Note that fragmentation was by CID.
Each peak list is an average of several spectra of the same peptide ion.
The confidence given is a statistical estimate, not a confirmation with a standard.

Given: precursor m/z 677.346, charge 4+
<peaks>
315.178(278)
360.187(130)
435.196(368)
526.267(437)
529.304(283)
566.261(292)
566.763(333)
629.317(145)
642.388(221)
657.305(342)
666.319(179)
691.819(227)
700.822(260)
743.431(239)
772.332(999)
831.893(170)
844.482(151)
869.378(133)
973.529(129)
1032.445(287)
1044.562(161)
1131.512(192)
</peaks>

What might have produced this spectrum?
RPASNMDPYVVTSMIAETTIVWKP (0.99)

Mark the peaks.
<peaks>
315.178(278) int WK
360.187(130) int PYV
435.196(368) b8++
526.267(437) b5
529.304(283) y4
566.261(292) b10++
566.763(333) b10++ isotope
629.317(145) a6
642.388(221) y5
657.305(342) b6
666.319(179) b12++
691.819(227) ?
700.822(260) b13-H2O++
743.431(239) y6
772.332(999) b7
831.893(170) b15++
844.482(151) y7
869.378(133) b8
973.529(129) y8
1032.445(287) b9
1044.562(161) y9
1131.512(192) b10
</peaks>